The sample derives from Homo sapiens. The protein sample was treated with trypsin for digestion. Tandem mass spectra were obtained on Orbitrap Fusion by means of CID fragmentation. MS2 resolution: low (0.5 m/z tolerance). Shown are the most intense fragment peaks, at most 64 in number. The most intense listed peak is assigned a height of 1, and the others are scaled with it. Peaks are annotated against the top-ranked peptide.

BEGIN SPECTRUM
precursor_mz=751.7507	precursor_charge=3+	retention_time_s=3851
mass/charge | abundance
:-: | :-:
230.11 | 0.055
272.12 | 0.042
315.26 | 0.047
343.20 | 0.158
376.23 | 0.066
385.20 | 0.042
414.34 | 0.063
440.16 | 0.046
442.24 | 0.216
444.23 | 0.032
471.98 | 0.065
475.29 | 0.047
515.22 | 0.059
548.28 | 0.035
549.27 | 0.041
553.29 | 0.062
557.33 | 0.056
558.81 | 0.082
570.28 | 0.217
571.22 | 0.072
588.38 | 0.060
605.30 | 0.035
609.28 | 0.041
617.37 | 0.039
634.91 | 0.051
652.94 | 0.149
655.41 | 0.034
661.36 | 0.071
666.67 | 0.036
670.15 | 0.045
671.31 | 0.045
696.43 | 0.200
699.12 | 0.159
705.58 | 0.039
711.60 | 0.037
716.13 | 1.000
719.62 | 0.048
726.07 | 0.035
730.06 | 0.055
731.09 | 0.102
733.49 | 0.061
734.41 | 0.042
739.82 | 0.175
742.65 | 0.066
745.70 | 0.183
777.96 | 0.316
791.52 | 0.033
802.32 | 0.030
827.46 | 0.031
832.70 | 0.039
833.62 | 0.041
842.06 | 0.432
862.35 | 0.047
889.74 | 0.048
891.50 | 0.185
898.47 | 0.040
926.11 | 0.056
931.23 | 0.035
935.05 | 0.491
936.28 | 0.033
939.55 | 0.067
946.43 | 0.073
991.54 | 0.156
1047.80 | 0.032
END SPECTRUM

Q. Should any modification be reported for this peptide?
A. Yes, it carries a TMT 6/10/11-plex tag on K19.

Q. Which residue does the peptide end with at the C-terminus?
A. K, lysine.

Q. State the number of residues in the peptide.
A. A total of 19 residues.

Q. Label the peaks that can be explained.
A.
376.23  y1 +K[+229.1629]
827.46  y5
558.81  y8²⁺ +SSD
609.28  y9²⁺ +T
652.94  y10²⁺ +S
696.43  y11²⁺ +S
777.96  y12²⁺ +Y
842.06  y13²⁺ +Q
891.50  y14²⁺ +V
935.05  y15²⁺ +S
991.54  y16²⁺ +L
272.12  b3 +SAL
385.20  b4 +L
862.35  b8
889.74  b17²⁺
699.12  b7 or y17³⁺
745.70  precursor-H2O³⁺

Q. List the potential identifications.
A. {"SALLSVQYSSTSSDRPVVK[+229.1629]": "99%"}

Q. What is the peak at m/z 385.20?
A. The ion at m/z 385.20 is b4, corresponding to the first 4 residues (SALL), charge 1+.

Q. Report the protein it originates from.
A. Hepatic and glial cell adhesion molecule (HEPACAM, Q14CZ8), residues 50 to 68.

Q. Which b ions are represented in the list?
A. b3, b4, b8 and b17.

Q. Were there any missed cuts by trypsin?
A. Missed sites: 0.